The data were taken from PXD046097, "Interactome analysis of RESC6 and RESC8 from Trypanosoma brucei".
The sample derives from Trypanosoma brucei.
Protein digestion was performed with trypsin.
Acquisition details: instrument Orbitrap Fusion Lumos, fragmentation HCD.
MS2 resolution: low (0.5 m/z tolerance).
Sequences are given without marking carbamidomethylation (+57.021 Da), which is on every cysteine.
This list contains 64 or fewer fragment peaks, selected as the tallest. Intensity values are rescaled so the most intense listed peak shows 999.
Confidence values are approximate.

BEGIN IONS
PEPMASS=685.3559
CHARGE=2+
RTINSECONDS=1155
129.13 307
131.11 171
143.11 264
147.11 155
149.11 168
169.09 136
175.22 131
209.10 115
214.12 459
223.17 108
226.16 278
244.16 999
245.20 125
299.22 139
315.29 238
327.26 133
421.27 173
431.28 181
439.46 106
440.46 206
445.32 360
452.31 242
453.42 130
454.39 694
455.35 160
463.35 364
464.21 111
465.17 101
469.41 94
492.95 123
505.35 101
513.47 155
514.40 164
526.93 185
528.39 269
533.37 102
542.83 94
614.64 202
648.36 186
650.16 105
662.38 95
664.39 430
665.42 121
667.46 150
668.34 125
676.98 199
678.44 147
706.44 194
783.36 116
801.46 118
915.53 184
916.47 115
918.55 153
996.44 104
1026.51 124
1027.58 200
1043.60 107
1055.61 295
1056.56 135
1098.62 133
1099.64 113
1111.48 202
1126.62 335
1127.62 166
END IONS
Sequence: AAALQNHPDHAPK, probability 99%
Formula: C59H92N20O18 | Theoretical neutral mass: 1368.6898 Da | Intensity explained: 50% | Bond coverage: 10 of 12 | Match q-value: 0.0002 | Protein: Chaperone protein DNAJ, putative (Tb07.8P12.820, Q57U00) | Residues the ladder does not order: P8-D9
Marked peaks:
  147.11 y1+
  244.16 y2+
  315.29 y3+
  452.31 y4+
  664.39 y6+
  801.46 y7+
  915.53 y8+
  1043.60 y9+
  143.11 b2+
  214.12 b3+
  327.26 b4+
  455.35 b5+
  706.44 b7+
  918.55 b9+
  1055.61 b10+
  1126.62 b11+
  129.13 y1-H2O+
  226.16 y2-H2O+
  1026.51 y9-NH3+
  299.22 a4+
  678.44 a7+
  1027.58 a10+
  1098.62 a11+
  665.42 y6+ isotope
  916.47 y8+ isotope
  1056.56 b10+ isotope
  1127.62 b11+ isotope